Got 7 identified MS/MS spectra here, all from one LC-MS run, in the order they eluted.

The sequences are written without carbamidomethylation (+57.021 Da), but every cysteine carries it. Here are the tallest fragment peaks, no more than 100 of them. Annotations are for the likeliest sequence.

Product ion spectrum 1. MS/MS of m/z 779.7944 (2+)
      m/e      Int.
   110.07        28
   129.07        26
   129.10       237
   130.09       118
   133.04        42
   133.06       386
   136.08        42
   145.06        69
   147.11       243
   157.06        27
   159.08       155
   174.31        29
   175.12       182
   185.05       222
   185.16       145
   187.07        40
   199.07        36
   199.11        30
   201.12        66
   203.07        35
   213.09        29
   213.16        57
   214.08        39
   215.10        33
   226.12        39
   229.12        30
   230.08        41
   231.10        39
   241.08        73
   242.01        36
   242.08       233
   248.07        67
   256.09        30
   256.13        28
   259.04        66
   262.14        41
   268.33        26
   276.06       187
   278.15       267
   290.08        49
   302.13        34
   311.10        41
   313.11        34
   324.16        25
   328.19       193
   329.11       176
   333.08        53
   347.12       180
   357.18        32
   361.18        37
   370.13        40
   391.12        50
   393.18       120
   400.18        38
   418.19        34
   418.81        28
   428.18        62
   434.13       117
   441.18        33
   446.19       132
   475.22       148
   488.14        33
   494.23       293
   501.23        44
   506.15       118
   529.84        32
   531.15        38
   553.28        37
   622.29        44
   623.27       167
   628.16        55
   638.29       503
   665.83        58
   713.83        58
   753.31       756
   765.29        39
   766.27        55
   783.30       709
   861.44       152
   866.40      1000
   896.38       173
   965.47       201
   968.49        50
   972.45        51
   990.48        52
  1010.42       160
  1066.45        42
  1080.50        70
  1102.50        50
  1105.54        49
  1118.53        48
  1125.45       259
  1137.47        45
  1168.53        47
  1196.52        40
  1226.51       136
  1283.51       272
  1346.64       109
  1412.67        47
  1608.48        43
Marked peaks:
mz,ion
147.11,y(1)
278.15,y(2)
393.18,y(3)
494.23,y(4)
623.27,y(5)
783.30,y(6)
896.38,y(7)
1010.42,y(8)
1125.45,y(9)
1226.51,y(10)
1283.51,y(11)
276.06,b(2)
333.08,b(3)
434.13,b(4)
129.10,y(1)-H2O
130.09,y(1)-NH3
765.29,y(6)-H2O
766.27,y(6)-NH3
531.15,b(5)-H2O
248.07,a(2)
391.12,int(CET)
506.15,int(CETD)
133.04,imm(C(cam))
Rank 1: DCGTDNICETDMK
How sure: confident
Modified residues: only the fixed ones; Molecular formula: C58H95N17O27S3; Precursor mass error: -0.2 ppm; Explained intensity: 35%; Bonds covered: 11 of 12; Protein match: Uncharacterized protein (MEDL_39, A0A8S3PP26); Stretches of unproven order: D1-C2

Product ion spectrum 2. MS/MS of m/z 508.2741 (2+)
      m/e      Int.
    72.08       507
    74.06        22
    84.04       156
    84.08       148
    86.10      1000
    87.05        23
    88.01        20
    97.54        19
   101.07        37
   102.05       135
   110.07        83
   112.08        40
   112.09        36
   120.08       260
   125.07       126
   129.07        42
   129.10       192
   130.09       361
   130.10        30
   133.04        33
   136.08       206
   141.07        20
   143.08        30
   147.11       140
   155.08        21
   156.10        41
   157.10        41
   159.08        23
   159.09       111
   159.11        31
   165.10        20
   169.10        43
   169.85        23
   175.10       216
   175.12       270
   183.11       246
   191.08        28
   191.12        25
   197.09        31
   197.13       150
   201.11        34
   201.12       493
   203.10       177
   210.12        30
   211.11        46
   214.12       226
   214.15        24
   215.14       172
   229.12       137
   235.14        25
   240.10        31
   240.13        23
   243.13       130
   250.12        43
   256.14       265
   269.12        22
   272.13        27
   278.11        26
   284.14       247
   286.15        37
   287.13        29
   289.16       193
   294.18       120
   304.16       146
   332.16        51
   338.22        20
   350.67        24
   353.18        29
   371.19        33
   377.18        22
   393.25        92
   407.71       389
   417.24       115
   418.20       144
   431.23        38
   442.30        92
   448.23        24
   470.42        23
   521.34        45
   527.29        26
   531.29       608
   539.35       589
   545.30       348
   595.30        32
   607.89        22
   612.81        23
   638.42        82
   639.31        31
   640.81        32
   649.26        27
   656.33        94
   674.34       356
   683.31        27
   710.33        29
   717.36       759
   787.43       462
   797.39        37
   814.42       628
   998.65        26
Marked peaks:
mz,ion
175.12,y(1)
304.16,y(2)
417.24,y(3)
545.30,y(4)
674.34,y(5)
787.43,y(6)
229.12,b(2)
286.15,y(2)-H2O
287.13,y(2)-NH3
527.29,y(4)-H2O
656.33,y(5)-H2O
211.11,b(2)-H2O
102.05,a(1)
201.12,a(2)
371.19,int(LEQ)
72.08,imm(V)
84.04,imm(E-H2O)
86.10,imm(L/I)
101.07,imm(Q)
112.09,imm(R-NH3)
Rank 1: EVLEQIER
How sure: confident
Modified residues: none; Molecular formula: C43H74N12O16; Precursor mass error: -0.9 ppm; Explained intensity: 34%; Bonds covered: 6 of 7; Protein match: Tyrosine-protein kinase (MEDL_6393, A0A8S3Q462); Stretches of unproven order: E1-V2
Likely also present: TTPWLENR [z=2] - b(2) 203.10, y(2) 289.16, y(3) 418.20, y(4) 531.29, y(5) 717.36, y(6) 814.42

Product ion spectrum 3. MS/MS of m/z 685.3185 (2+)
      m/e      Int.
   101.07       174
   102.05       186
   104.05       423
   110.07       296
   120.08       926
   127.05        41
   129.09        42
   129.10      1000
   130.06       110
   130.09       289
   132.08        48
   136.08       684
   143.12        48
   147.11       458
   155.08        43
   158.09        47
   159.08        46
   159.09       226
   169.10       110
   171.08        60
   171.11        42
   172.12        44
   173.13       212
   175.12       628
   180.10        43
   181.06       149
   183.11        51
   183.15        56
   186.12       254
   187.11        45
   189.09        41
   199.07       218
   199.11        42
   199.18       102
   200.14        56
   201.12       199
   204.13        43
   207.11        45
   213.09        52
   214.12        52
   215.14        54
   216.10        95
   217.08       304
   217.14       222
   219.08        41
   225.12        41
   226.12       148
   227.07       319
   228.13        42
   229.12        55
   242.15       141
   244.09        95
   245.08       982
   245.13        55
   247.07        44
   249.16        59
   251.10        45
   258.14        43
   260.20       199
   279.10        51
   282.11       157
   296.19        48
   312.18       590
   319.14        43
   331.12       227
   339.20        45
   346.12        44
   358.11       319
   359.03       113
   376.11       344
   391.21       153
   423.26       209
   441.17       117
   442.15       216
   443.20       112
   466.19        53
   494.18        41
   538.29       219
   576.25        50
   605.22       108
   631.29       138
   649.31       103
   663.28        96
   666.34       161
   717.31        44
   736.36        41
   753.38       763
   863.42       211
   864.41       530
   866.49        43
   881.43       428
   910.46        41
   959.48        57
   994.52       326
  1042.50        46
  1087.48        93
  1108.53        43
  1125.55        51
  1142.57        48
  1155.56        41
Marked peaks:
mz,ion
147.11,y(1)
260.20,y(2)
423.26,y(3)
538.29,y(4)
666.34,y(5)
753.38,y(6)
881.43,y(7)
994.52,y(8)
1125.55,y(9)
245.08,b(2)
376.11,b(3)
129.10,y(1)-H2O
130.09,y(1)-NH3
649.31,y(5)-NH3
863.42,y(7)-H2O
864.41,y(7)-NH3
1108.53,y(9)-NH3
227.07,b(2)-H2O
358.11,b(3)-H2O
102.05,a(1)
217.08,a(2)
216.10,int(QS)
217.14,int(ML-CO)
219.08,int(DM-CO)
242.15,int(LQ)
244.09,int(QD)
245.13,int(ML)
247.07,int(DM)
251.10,int(DY-CO)
279.10,int(DY)
331.12,int(SQD)
494.18,int(SQDY)
101.07,imm(Q)
104.05,imm(M)
136.08,imm(Y)
Rank 1: EDMLQSQDYLK
How sure: confident
Modified residues: none; Molecular formula: C58H92N14O22S; Precursor mass error: -0.5 ppm; Explained intensity: 57%; Bonds covered: 9 of 10; Protein match: F-actin cross-linking protein (MEDL_7186, A0A8S3Q5J1); Stretches of unproven order: E1-D2

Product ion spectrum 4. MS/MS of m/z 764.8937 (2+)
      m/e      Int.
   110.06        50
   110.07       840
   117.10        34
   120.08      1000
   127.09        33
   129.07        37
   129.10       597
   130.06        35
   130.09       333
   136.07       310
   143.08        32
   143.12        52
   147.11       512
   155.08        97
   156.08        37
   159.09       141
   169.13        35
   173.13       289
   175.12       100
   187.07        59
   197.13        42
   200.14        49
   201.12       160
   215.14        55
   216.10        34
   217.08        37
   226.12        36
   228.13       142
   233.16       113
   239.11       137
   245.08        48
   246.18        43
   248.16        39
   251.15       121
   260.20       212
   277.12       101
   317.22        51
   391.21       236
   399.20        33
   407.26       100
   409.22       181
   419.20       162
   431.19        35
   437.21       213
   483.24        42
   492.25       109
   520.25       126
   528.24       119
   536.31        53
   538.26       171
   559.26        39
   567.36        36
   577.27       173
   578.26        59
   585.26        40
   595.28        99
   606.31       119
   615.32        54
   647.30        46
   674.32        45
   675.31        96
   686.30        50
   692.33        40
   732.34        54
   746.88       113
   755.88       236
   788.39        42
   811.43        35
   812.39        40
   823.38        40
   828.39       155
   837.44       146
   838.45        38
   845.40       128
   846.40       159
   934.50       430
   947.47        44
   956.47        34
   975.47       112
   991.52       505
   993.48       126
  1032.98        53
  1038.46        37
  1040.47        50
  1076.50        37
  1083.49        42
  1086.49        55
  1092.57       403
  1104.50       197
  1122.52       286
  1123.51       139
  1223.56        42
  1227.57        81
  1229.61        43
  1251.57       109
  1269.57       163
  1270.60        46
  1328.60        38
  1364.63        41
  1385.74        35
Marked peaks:
mz,ion
147.11,y(1)
260.20,y(2)
407.26,y(3)
536.31,y(4)
837.44,y(7)
934.50,y(8)
991.52,y(9)
1092.57,y(10)
1229.61,y(11)
615.32,y(11)^2
187.07,b(2)
437.21,b(4)
538.26,b(5)
595.28,b(6)
692.33,b(7)
846.40,b(9)
993.48,b(10)
1122.52,b(11)
1269.57,b(12)
129.10,y(1)-H2O
130.09,y(1)-NH3
606.31,y(11)-H2O^2
419.20,b(4)-H2O
520.25,b(5)-H2O
577.27,b(6)-H2O
674.32,b(7)-H2O
828.39,b(9)-H2O
975.47,b(10)-H2O
1104.50,b(11)-H2O
1251.57,b(12)-H2O
409.22,a(4)
755.88,prec-H2O^2
127.09,int(GP-CO)
155.08,int(GP)
239.11,int(HT)
251.15,int(LH)
277.12,int(FE)
399.20,int(PPGF)
431.19,int(PGFE)
528.24,int(PPGFE)
578.26,int(PGFEF)
675.31,int(PPGFEF)
110.07,imm(H)
120.08,imm(F)
Rank 1: EGLHTGPPGFEFIK
How sure: confident
Modified residues: none; Molecular formula: C72H105N17O20; Precursor mass error: +0.4 ppm; Explained intensity: 70%; Bonds covered: 11 of 13; Protein match: Band 7 domain-containing protein (MEDL_3242, A0A8S3PZF0); Stretches of unproven order: E1-G2, P8-G9

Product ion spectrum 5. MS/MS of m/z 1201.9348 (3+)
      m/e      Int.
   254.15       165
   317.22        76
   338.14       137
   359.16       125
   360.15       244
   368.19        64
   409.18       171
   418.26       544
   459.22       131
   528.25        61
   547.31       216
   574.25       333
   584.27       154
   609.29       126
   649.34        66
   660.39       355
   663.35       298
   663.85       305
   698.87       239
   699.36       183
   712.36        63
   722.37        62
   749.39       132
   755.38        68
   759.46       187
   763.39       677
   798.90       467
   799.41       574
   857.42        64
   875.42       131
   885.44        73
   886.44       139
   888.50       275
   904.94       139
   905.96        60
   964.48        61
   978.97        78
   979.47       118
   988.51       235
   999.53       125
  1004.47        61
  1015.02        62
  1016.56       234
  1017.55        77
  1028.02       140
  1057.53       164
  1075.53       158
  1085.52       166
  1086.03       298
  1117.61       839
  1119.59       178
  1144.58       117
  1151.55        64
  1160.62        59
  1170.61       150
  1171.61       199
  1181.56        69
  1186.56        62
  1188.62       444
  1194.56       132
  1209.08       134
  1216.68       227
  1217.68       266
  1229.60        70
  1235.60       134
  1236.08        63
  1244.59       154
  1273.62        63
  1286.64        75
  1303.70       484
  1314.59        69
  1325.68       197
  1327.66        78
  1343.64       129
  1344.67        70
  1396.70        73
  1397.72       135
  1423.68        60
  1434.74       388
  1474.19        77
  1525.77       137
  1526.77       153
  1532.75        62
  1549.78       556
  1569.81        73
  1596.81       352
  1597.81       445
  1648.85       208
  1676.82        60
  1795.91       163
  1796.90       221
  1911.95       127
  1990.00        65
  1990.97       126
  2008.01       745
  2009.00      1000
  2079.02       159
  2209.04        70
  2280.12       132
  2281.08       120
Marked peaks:
mz,ion
317.22,y(3)
418.26,y(4)
547.31,y(5)
660.39,y(6)
759.46,y(7)
888.50,y(8)
1016.56,y(9)
1117.61,y(10)
1216.68,y(11)
1303.70,y(12)
1434.74,y(13)
1549.78,y(14)
1648.85,y(15)
1795.91,y(16)
2008.01,y(18)
2079.02,y(19)
254.15,b(3)
368.19,b(4)
584.27,b(6)
712.36,b(7)
875.42,b(8)
988.51,b(9)
1075.53,b(10)
1188.62,b(11)
1325.68,b(12)
663.35,b(12)^2
1396.70,b(13)
698.87,b(13)^2
1525.77,b(14)
763.39,b(14)^2
1596.81,b(15)
798.90,b(15)^2
904.94,b(17)^2
1028.02,b(19)^2
1085.52,b(20)^2
1194.56,b(22)^2
999.53,y(9)-NH3
1532.75,y(14)-NH3
1990.00,y(18)-H2O
1990.97,y(18)-NH3
857.42,b(8)-H2O
1057.53,b(10)-H2O
1170.61,b(11)-H2O
1171.61,b(11)-NH3
1676.82,b(16)-NH3
1235.60,b(23)-NH3^2
1160.62,a(11)
338.14,int(HAE)
359.16,int(TQE)
360.15,int(PDF)
409.18,int(HAEA)
459.22,int(NTDK)
574.25,int(PDFVD)
663.85,b(12)^2 isotope
799.41,b(15)^2 isotope
1217.68,y(11) isotope
1526.77,b(14) isotope
1597.81,b(15) isotope
2009.00,y(18) isotope
Rank 1: GPVNTDKYLSIHAEAPDFVDMSVTQEVLETGIK
How sure: confident
Modified residues: none; Molecular formula: C159H251N39O54S; Precursor mass error: +0.3 ppm; Explained intensity: 79%; Bonds covered: 26 of 32; Protein match: ATP synthase subunit beta (Q6PTH6); Stretches of unproven order: G1-V3, T5-D6, P16-D17, G31-K33

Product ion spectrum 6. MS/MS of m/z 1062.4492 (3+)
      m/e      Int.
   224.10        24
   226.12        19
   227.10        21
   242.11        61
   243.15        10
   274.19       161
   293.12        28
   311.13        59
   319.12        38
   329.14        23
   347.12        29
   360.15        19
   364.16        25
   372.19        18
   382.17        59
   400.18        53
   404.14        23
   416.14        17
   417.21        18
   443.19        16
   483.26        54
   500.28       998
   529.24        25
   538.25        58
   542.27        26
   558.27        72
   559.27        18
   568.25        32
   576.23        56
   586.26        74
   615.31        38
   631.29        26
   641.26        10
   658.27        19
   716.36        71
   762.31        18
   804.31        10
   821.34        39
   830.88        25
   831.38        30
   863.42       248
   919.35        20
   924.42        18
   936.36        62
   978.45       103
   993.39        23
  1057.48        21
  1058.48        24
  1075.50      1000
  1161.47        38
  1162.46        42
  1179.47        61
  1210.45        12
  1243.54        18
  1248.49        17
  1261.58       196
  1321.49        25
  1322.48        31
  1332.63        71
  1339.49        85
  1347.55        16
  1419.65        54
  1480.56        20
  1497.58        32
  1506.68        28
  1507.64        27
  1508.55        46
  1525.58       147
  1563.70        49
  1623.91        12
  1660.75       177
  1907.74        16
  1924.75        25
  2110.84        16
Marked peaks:
mz,ion
274.19,y(2)
500.28,y(4)
615.31,y(5)
716.36,y(6)
863.42,y(7)
978.45,y(8)
1075.50,y(9)
538.25,y(9)^2
1261.58,y(10)
631.29,y(10)^2
1332.63,y(11)
1419.65,y(12)
1506.68,y(13)
1563.70,y(14)
1660.75,y(15)
830.88,y(15)^2
243.15,b(2)
529.24,b(5)
658.27,b(6)
821.34,b(7)
936.36,b(8)
993.39,b(9)
1179.47,b(10)
1339.49,b(11)
1525.58,b(12)
1924.75,b(17)
2110.84,b(18)
483.26,y(4)-NH3
1057.48,y(9)-H2O
1058.48,y(9)-NH3
226.12,b(2)-NH3
641.26,b(6)-NH3
804.31,b(7)-NH3
919.35,b(8)-NH3
1161.47,b(10)-H2O
1321.49,b(11)-H2O
1322.48,b(11)-NH3
1508.55,b(12)-NH3
1907.74,b(17)-NH3
1497.58,b(26)-NH3^2
224.10,int(PGS-H2O)
227.10,int(PE)
242.11,int(PGS)
319.12,int(WC-CO)
329.14,int(PGSS)
347.12,int(WC)
360.15,int(PDF)
400.18,int(PGSSA)
404.14,int(GWC)
416.14,int(DGNE)
576.23,int(PDFTD)
586.26,int(PGSSAW)
831.38,y(15)^2 isotope
Rank 1: NKDGNEYDGWCWPGSSAWPDFTDPEVR
How sure: confident
Modified residues: only the fixed ones; Molecular formula: C141H189N37O47S; Precursor mass error: +0.0 ppm; Explained intensity: 89%; Bonds covered: 21 of 26; Protein match: Glucosidase II subunit alpha (MEDL_10364, A0A8S3QER1); Stretches of unproven order: N1-K2, D3-N5, P24-E25, V26-R27

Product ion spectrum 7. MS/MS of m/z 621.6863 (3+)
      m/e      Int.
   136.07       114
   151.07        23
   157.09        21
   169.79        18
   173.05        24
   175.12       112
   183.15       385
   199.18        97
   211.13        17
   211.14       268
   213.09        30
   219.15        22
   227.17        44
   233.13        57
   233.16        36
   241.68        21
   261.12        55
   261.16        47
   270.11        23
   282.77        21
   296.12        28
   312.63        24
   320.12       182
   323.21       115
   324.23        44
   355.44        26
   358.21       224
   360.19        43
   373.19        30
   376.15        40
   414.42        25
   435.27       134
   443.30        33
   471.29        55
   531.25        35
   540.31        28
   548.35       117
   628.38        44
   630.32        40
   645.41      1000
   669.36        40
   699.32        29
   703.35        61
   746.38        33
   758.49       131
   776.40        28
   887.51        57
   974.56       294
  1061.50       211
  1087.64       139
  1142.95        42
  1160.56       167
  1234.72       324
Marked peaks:
mz,ion
175.12,y(1)
435.27,y(3)
548.35,y(4)
645.41,y(5)
323.21,y(5)^2
758.49,y(6)
974.56,y(8)
1087.64,y(9)
1234.72,y(10)
173.05,b(2)
320.12,b(3)
776.40,b(7)
628.38,y(5)-NH3
183.15,int(PI-CO)
199.18,int(LL-CO)
211.14,int(PI)
227.17,int(LL)
233.16,int(IF-CO)
261.16,int(IF)
324.23,int(IPL)
358.21,int(PIF)
471.29,int(PIFL)
Rank 1: GDFVPIFLSEIPLLFR
How sure: confident
Modified residues: none; Molecular formula: C92H139N19O22; Precursor mass error: +1.5 ppm; Explained intensity: 73%; Bonds covered: 10 of 15; Protein match: Acetyl-CoA hydrolase/transferase N-terminal domain-containing protein (MEDL_43180, A0A8S3T9Y1); Stretches of unproven order: G1-D2, V4-I6, S9-E10, L14-F15

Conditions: Sample organism: Mytilus edulis. Sample details: material: digestive gland mitochondria; extract: phosphoprotein enrichment; treatment: hypoxia-reoxygenation (10 min anoxia, 15 min reoxygenation). The proteins were cleaved with trypsin. Mass spectrometer: Q Exactive.